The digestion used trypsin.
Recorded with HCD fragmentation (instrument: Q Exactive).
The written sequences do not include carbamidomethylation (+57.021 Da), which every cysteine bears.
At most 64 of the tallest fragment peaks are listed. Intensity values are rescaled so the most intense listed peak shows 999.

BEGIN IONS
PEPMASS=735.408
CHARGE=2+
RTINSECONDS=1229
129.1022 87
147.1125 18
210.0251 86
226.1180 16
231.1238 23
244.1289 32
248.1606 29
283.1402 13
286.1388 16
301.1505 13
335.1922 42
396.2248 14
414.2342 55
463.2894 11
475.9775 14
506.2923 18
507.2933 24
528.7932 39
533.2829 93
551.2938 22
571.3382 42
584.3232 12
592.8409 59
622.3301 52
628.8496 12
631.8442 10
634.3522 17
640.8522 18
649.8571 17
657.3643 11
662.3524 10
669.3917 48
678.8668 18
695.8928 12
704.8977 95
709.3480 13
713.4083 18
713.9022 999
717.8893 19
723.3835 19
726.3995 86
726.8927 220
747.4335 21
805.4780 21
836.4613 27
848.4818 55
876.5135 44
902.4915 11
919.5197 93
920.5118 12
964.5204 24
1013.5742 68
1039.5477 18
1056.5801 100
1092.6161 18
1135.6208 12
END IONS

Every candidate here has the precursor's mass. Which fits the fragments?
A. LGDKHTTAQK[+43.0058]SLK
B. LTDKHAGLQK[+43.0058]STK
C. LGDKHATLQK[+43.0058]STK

Choice C (LGDKHATLQK[+43.0058]STK). How many b and y ions does each candidate match? 10 for A, 12 for B and 21 for C.

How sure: 90%
Fragment assignments: {"147.1125": "y1", "248.1606": "y2", "335.1922": "y3", "506.2923": "y4", "634.3522": "y5", "747.4335": "y6", "848.4818": "y7", "919.5197": "y8", "1056.5801": "y9", "528.7932": "y9 2+", "592.8409": "y10 2+", "678.8668": "y12 2+", "286.1388": "b3", "414.2342": "b4", "551.2938": "b5", "622.3301": "b6", "723.3835": "b7", "836.4613": "b8", "964.5204": "b9", "1135.6208": "b10", "662.3524": "b12 2+", "129.1022": "y1-H2O", "902.4915": "y8-NH3", "1039.5477": "y9-NH3", "584.3232": "y10-NH3 2+", "396.2248": "b4-H2O", "533.2829": "b5-H2O", "726.3995": "prec-H2O 2+", "726.8927": "prec-NH3 2+", "244.1289": "internal DK", "301.1505": "internal GDK"}